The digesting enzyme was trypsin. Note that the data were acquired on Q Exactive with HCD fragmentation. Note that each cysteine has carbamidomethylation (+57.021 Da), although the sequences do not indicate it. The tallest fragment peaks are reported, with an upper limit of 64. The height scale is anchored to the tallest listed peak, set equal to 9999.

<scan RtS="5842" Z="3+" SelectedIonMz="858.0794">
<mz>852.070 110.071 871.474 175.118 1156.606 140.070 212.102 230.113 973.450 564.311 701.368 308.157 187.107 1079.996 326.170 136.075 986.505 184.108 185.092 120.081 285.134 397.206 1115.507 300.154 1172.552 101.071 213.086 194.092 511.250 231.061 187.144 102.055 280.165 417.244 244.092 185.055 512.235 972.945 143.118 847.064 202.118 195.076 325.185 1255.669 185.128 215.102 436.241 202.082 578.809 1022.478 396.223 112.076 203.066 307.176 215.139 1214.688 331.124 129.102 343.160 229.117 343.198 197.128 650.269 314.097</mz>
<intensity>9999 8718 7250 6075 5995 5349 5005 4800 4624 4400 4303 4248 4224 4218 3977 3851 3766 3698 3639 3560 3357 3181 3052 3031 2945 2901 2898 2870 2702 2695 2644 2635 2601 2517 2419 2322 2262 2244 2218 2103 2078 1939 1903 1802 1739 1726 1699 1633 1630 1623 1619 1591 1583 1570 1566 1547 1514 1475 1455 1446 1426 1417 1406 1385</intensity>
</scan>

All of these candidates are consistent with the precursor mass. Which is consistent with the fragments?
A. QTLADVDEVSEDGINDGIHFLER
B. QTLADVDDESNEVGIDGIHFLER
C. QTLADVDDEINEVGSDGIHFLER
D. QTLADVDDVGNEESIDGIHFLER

Answer: B

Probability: 99%
What each peak is: 101.071 is a1; 102.055 is imm E; 110.071 is imm H; 120.081 is imm F; 175.118 is y1; 185.128 is internal-LA; 187.107 is internal-DV-CO; 187.144 is internal-TL-CO; 197.128 is internal-TL-H2O; 202.082 is internal-SN; 202.118 is a2; 203.066 is internal-DD-CO; 212.102 is b2-H2O; 213.086 is b2-NH3; 215.102 is internal-DV; 215.139 is internal-TL; 229.117 is internal-EV; 230.113 is b2; 231.061 is internal-DD; 244.092 is internal-NE; 285.134 is internal-HF; 300.154 is internal-LAD; 325.185 is b3-H2O; 326.170 is b3-NH3; 331.124 is internal-ESN; 343.160 is internal-NEV; 343.198 is b3; 396.223 is b4-H2O; 397.206 is b4-NH3; 417.244 is y3; 436.241 is y7²⁺; 511.250 is b5-H2O; 512.235 is b5-NH3; 564.311 is y4; 578.809 is y10²⁺; 701.368 is y5; 852.070 is precursor-H2O³⁺; 871.474 is y7; 972.945 is y17²⁺; 973.450 is y17²⁺ iso1; 986.505 is y8; 1022.478 is y18²⁺; 1079.996 is y19²⁺; 1115.507 is y20²⁺; 1156.606 is y10; 1255.669 is y11